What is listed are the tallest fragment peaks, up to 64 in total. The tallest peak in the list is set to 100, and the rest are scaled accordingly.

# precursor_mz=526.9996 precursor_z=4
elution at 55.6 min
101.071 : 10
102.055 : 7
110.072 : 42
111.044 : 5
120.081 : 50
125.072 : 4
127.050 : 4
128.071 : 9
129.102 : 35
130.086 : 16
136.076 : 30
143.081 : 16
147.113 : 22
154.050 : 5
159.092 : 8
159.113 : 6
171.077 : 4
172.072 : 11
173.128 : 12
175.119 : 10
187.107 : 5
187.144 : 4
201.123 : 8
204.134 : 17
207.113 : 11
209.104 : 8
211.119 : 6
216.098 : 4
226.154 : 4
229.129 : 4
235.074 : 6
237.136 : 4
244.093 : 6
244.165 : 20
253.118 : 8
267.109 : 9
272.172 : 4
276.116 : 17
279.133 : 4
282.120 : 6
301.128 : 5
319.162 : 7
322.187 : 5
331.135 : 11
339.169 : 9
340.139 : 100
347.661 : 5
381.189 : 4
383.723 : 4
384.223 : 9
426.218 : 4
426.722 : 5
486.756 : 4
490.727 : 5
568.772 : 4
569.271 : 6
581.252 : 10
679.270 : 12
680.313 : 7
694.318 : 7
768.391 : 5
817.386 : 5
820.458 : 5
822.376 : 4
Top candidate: LAHEQDQFGVYHVFDDGK 99%
PTMs: none; Elemental formula: C95H133N25O30; Monoisotopic mass: 2103.9650 Da; Precursor mass error: +2.0 ppm; Bonds covered: 10 of 17; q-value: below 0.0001; From protein: Phosphatidylinositol-3-phosphatase SAC1 (Sac1, Q9W0I6); Location: 358-375; Protein's organism: Drosophila melanogaster; Stretches of unproven order: L1-H3, E4-D6, G9-V10, H12-V13, F14-D15
Fragment assignments: 147.113 -> y1; 204.134 -> y2; 319.162 -> y3; 581.252 -> y5; 817.386 -> y7; 490.727 -> y8 2+; 568.772 -> y10 2+; 322.187 -> b3; 694.318 -> b6; 347.661 -> b6 2+; 822.376 -> b7; 129.102 -> y1-H2O; 130.086 -> y1-NH3; 187.107 -> y2-NH3; 101.071 -> immonium Q; 102.055 -> immonium E; 110.072 -> immonium H; 120.081 -> immonium F; 136.076 -> immonium Y

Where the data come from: Species of origin: Drosophila melanogaster. The protease here was trypsin. Fragmentation: HCD; instrument: Q Exactive.